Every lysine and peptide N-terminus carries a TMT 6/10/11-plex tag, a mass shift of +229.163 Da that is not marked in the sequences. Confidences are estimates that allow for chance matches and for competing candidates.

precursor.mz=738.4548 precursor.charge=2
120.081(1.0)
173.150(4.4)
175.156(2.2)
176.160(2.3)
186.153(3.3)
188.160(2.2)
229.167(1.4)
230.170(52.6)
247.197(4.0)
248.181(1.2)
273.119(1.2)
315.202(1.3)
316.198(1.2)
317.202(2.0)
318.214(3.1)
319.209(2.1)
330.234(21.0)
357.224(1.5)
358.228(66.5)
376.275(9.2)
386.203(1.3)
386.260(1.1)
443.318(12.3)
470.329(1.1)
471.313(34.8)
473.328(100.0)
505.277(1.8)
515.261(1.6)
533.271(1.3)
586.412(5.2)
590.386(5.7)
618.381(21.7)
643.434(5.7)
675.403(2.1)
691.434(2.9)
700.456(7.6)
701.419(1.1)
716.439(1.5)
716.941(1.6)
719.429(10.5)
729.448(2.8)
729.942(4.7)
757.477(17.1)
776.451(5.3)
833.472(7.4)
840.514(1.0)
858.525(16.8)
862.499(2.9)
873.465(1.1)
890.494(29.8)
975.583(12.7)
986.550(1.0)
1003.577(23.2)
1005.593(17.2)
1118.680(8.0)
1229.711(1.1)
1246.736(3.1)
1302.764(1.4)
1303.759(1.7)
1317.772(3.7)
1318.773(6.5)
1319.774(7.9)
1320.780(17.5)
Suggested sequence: QIFTGGGLPK
Conf.: 99%
Elemental formula: C63[13C]8H116N14[15N]2O17; Precursor mass error: +2.5 ppm; Intensity explained: 85%; Cleavages seen: 9 of 9; Protein: Small ribosomal subunit protein mS29 (mRpS29, Q9W253); Protein positions: 70-79; Taxon: Drosophila melanogaster; Neutral mass: 1474.895 Da
Assigned peaks:
120.081(1.0) "immonium F"
173.150(4.4) "unassigned"
175.156(2.2) "unassigned"
176.160(2.3) "unassigned"
186.153(3.3) "unassigned"
188.160(2.2) "unassigned"
229.167(1.4) "unassigned"
230.170(52.6) "whole tag"
247.197(4.0) "unassigned"
248.181(1.2) "unassigned"
273.119(1.2) "internal-TGGG"
315.202(1.3) "unassigned"
316.198(1.2) "unassigned"
317.202(2.0) "unassigned"
318.214(3.1) "unassigned"
319.209(2.1) "unassigned"
330.234(21.0) "a1"
357.224(1.5) "unassigned"
358.228(66.5) "b1"
376.275(9.2) "y1"
386.203(1.3) "unassigned"
386.260(1.1) "unassigned"
443.318(12.3) "a2"
470.329(1.1) "unassigned"
471.313(34.8) "b2"
473.328(100.0) "y2"
505.277(1.8) "unassigned"
515.261(1.6) "unassigned"
533.271(1.3) "unassigned"
586.412(5.2) "y3"
590.386(5.7) "a3"
618.381(21.7) "b3"
643.434(5.7) "y4"
675.403(2.1) "unassigned"
691.434(2.9) "a4"
700.456(7.6) "y5"
701.419(1.1) "b4-H2O"
716.439(1.5) "unassigned"
716.941(1.6) "unassigned"
719.429(10.5) "b4"
729.448(2.8) "p-H2O++"
729.942(4.7) "p-NH3++"
757.477(17.1) "y6"
776.451(5.3) "b5"
833.472(7.4) "b6"
840.514(1.0) "y7-H2O"
858.525(16.8) "y7"
862.499(2.9) "a7"
873.465(1.1) "b7-NH3"
890.494(29.8) "b7"
975.583(12.7) "a8"
986.550(1.0) "b8-NH3"
1003.577(23.2) "b8"
1005.593(17.2) "y8"
1118.680(8.0) "y9"
1229.711(1.1) "unassigned"
1246.736(3.1) "unassigned"
1302.764(1.4) "unassigned"
1303.759(1.7) "unassigned"
1317.772(3.7) "unassigned"
1318.773(6.5) "unassigned"
1319.774(7.9) "unassigned"
1320.780(17.5) "unassigned"

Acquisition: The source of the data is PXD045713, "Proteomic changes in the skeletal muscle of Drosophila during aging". Biological source: Drosophila melanogaster. For digestion, trypsin was used. Instrument used: Orbitrap Fusion. Fragmentation used: HCD.